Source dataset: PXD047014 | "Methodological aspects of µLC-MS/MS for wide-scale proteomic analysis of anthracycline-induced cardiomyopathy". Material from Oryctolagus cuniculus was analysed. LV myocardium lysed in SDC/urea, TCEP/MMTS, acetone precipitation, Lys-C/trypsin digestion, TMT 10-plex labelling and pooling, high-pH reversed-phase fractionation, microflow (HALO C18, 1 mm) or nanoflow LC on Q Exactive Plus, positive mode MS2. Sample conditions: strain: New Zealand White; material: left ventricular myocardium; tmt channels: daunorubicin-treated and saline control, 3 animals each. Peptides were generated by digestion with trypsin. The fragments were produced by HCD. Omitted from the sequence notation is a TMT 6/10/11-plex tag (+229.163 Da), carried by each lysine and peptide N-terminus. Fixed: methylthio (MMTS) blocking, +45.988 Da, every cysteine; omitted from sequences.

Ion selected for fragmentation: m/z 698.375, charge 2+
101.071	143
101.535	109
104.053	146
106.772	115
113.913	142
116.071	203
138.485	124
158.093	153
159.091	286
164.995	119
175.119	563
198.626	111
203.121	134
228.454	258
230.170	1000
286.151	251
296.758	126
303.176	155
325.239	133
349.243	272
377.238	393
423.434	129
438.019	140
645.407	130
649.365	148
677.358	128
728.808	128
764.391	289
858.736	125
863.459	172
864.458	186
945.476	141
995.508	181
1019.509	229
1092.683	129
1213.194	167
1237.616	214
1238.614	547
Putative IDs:
  FWNSVMVQR - 0.99
Molecular formula: C61[13C]4H99N16[15N]O15S | Calculated monoisotopic mass: 1394.7332 Da | Matched intensity: 56% | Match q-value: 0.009
Peak assignments: 101.071 is immonium Q, 104.053 is immonium M, 158.093 is y1-NH3, 159.091 is immonium W, 175.119 is y1, 230.170 is tag ion, 286.151 is y2-NH3, 303.176 is y2, 349.243 is a1, 377.238 is b1, 649.365 is a3, 677.358 is b3, 764.391 is b4, 863.459 is b5, 864.458 is b5 13C, 1019.509 is y8